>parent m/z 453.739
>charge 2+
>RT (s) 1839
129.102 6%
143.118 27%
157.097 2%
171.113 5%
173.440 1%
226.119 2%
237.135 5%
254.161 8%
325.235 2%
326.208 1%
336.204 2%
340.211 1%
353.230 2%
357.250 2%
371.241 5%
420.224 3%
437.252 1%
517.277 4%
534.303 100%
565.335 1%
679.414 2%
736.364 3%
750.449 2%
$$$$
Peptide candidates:
1. AVSDPRVY (0.90)
Modified residues: none
Share of listed intensity explained: 82%
Bonds covered: 3 of 7
Observed mass: 905.463 Da
Residues the ladder does not order: A1-V2, S3-D4, R6-Y8
Marked peaks:
m/z 143.118: a2
m/z 171.113: b2
m/z 254.161: PR internal
m/z 353.230: PRV internal
m/z 420.224: y3-NH3
m/z 437.252: y3
m/z 517.277: y4-NH3
m/z 534.303: y4
m/z 736.364: y6

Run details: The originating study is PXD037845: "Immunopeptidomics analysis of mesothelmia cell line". The origin of the sample is Homo sapiens. The samples were not digested with a protease. Instrument: Orbitrap Fusion.